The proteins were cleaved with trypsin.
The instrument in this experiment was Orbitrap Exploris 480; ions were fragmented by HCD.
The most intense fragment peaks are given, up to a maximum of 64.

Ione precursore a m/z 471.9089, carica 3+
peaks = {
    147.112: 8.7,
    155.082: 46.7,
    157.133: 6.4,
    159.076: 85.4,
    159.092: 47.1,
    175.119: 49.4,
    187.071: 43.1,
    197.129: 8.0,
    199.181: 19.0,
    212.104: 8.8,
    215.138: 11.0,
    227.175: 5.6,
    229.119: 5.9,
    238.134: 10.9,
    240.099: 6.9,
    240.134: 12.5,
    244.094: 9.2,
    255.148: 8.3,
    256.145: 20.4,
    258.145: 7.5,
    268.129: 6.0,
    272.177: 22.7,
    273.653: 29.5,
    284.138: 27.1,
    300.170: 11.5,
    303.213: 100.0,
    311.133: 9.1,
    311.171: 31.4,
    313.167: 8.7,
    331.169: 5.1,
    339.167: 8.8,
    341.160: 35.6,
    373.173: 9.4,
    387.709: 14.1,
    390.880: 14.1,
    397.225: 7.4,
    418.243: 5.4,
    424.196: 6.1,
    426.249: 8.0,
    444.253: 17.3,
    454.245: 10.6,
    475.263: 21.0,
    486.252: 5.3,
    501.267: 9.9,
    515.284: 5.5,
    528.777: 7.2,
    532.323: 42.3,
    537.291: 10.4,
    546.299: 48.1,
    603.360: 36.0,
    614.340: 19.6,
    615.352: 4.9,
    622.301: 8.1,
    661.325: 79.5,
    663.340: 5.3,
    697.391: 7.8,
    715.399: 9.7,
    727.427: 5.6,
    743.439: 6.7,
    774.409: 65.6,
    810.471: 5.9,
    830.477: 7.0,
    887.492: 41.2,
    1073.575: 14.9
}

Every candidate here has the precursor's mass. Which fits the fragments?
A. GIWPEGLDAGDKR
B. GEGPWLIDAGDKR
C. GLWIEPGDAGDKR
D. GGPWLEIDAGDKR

B. A count of matched b and y ions gives 13 for A, 17 for B, 10 for C and 12 for D.

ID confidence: 99%
Ions assigned:
- y1, 175.119
- y2, 303.213
- y3, 418.243
- y4, 475.263
- y4++, 238.134
- y5, 546.299
- y5++, 273.653
- y6, 661.325
- y6++, 331.169
- y7, 774.409
- y7++, 387.709
- y8, 887.492
- y8++, 444.253
- y9, 1073.575
- y9++, 537.291
- y10+++, 390.880
- b2, 187.071
- b3, 244.094
- y9-NH3++, 528.777
- b6-H2O, 622.301
- a2, 159.076
- internal GP, 155.082
- internal LI-CO, 199.181
- internal LI, 227.175
- internal ID, 229.119
- internal PW-CO, 256.145
- internal WL-CO, 272.177
- internal PW, 284.138
- internal WL, 300.170
- internal GPW, 341.160
- internal PWL, 397.225
- internal GPWL, 454.245
- immonium W, 159.092